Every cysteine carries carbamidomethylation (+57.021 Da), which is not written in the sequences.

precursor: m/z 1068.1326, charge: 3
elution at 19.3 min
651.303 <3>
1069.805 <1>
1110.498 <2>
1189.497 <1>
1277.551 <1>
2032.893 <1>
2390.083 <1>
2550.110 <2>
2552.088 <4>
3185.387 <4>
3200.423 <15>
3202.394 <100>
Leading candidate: TYTDAVCGTGETPTTVTASQGTNH(ox)ACAADTK (20%) or TYTDAVCGTGETP(ox)TTVTASQGTNHACAADTK (15%)
Precursor neutral mass: 3201.376 Da
Fragment assignments, assuming the first:
- y25, 2552.088
- b6, 651.303
- p, 3202.394

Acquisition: The origin of the sample is Phytophthora nicotianae. Experimental condition: material: zoospore cell body membrane fraction; time: zoospore stage; medium: V8 liquid medium, then 2% water agar for 7 days, zoospores released in water; extract: membrane-enriched (Mem-PER), SDS-PAGE gel band in-gel tryptic digest. The protease used was trypsin. The instrument was timsTOF Pro.